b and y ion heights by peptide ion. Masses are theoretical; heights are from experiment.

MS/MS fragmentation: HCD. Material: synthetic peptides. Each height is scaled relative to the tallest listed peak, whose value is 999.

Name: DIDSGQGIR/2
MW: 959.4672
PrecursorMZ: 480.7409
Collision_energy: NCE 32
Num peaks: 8
175.1190 68 y1
229.1183 114 b2
344.1452 34 b3
345.2245 57 y3
473.2831 23 y4
530.3045 148 y5
617.3365 352 y6
732.3635 999 y7

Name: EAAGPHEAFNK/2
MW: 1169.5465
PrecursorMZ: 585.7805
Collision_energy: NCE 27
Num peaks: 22
147.1128 270 y1
201.0870 250 b2
261.1557 270 y2
272.1241 80 b3
329.1456 50 b4
373.1850 90 y6 2+
408.2242 110 y3
421.7114 240 y7 2+
450.2221 460 y8 2+
479.2613 170 y4
485.7407 999 y9 2+
521.2593 380 y10 2+
563.2573 100 b6
608.3038 170 y5
692.2998 100 b7
763.3369 110 b8
842.4155 270 y7
899.4370 290 y8
910.4053 200 b9
970.4741 210 y9
1024.4482 190 b10
1041.5112 20 y10

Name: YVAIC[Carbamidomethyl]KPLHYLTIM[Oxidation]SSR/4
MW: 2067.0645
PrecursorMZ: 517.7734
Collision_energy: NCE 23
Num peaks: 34
175.1190 20 y1
248.6128 70 y4 2+
262.1510 20 y2
263.1390 230 b2
305.1549 50 y5 2+
334.1761 60 b3
349.1830 240 y3
355.6787 20 y6 2+
415.8865 20 b10 3+
447.2602 10 b4
453.5812 30 b11 3+
487.2637 50 b12 3+
487.9343 20 y12 3+
493.7524 20 y8 2+
496.2184 370 y4
541.2778 50 y13 3+
541.7944 40 b9 2+
562.2819 20 y9 2+
573.9702 30 b14 3+
578.9725 60 y14 3+
602.6516 979 y15 3+
602.9809 999 b15 3+
609.3025 60 y5
623.3260 50 b10 2+
635.6743 200 y16 3+
667.3503 60 y11 2+
679.8681 40 b11 2+
710.3502 90 y6
730.3920 260 b12 2+
731.3978 100 y12 2+
786.9340 60 b13 2+
811.4131 60 y13 2+
823.4342 30 y7
986.4976 20 y8

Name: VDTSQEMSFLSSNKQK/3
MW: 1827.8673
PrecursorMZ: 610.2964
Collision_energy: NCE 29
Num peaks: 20
147.1128 490 y1
215.1026 629 b2
275.1714 60 y2
316.1503 110 b3
346.1903 50 y6 2+
402.7323 60 y7 2+
476.2665 60 y8 2+
585.3028 230 y10 2+
604.3413 400 y5
649.8241 260 y11 2+
691.3734 569 y6
713.8534 290 y12 2+
757.3694 509 y13 2+
804.4574 300 y7
807.8932 999 y14 2+
865.4067 949 y15 2+
951.5258 140 y8
1038.5579 270 y9
1169.5983 160 y10
1298.6409 130 y11

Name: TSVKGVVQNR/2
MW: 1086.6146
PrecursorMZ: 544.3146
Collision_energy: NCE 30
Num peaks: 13
175.1190 81 y1
189.0870 108 b2
400.7405 378 y7 2+
416.2504 27 b4
417.2205 54 y3
450.2747 216 y8 2+
493.7907 108 y9 2+
516.2889 162 y4
572.3402 54 b6
615.3573 81 y5
672.3787 999 y6
800.4737 378 y7
899.5421 81 y8